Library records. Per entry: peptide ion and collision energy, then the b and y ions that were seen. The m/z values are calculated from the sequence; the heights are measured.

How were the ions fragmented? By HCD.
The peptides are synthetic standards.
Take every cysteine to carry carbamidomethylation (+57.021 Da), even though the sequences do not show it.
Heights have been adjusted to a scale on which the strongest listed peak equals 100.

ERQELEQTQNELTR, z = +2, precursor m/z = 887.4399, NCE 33
175.119		100 y1
276.167		7 y2
286.151		18 b2
389.251		22 y3
518.293		7 y4
543.252		18 b4
632.336		7 y5
656.336		8 b5
785.379		22 b6
822.919		65 y13(2+)
861.442		14 y7
913.437		8 b7
989.501		29 y8
1118.544		22 y9
1231.628		23 y10
1256.587		7 b10
1360.670		10 y11
1385.629		18 b11
1488.729		20 y12
1498.713		5 b12
1599.761		16 b13

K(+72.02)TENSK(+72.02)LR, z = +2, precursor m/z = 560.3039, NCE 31
175.119		45 y1
288.203		16 y2
302.171		37 b2
431.214		18 b3
488.319		15 y3
545.257		8 b4
575.351		17 y4
632.289		4 b5
689.394		33 y5
818.437		100 y6
832.405		1 b6
919.484		70 y7

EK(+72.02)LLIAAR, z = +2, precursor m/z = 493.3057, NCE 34
175.119		43 y1
246.156		6 y2
317.193		34 y3
330.166		20 b2
430.277		52 y4
443.250		10 b3
543.361		73 y5
656.445		100 y6
856.561		3 y7

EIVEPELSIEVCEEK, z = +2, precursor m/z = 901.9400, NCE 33
147.113		3 y1
243.134		87 b2
276.155		7 y2
342.202		26 b3
405.198		5 y3
471.245		8 b4
565.229		36 y4
568.298		2 b5
664.297		28 y5
666.821		18 y11(2+)
697.340		1 b6
731.343		5 y12(2+)
793.340		35 y6
897.456		2 b8
906.424		20 y7
993.456		47 y8
1106.540		32 y9
1235.582		15 y10
1332.635		100 y11
1461.678		12 y12
1560.746		6 y13

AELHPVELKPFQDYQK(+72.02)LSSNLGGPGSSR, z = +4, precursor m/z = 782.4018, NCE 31
136.073		16 Imm-Y
175.119		21 y1
201.087		2 b2
252.132		15 y5(2+)
262.151		7 y2
280.643		6 y6(2+)
309.154		2 y7(2+)
314.171		3 b3
349.183		3 y3
365.696		9 y8(2+)
406.204		6 y4
422.717		4 y9(2+)
445.243		1 b8(2+)
451.230		30 b4
487.255		1 y14(3+)
502.265		1 b13(3+)
503.257		21 y5
509.290		1 b9(2+)
509.749		2 y11(2+)
541.609		2 y15(3+)
560.279		25 y6
617.300		100 y7
631.351		1 b11(2+)
647.351		10 b6
666.011		8 b16(3+)
666.349		19 y13(2+)
730.379		16 y14(2+)
730.384		16 y8
732.716		4 b18(3+)
752.893		7 b13(2+)
761.727		3 b19(3+)
776.394		8 b7
784.405		3 y21(3+)
834.425		2 b14(2+)
837.436		7 b21(3+)
844.427		23 y9
860.442		1 y23(3+)
889.478		12 b8
898.454		27 b15(2+)
931.459		15 y10
998.512		28 b16(2+)
1017.573		7 b9
1018.491		14 y11
1055.054		1 b17(2+)
1098.570		4 b18(2+)
1131.575		2 y12
1142.086		2 b19(2+)
1199.108		8 b20(2+)
1240.624		1 y22(2+)
1261.694		1 b11
1389.753		2 b12
1459.750		1 y14
1476.740		1 b27(2+)
1504.779		5 b13
1667.843		1 b14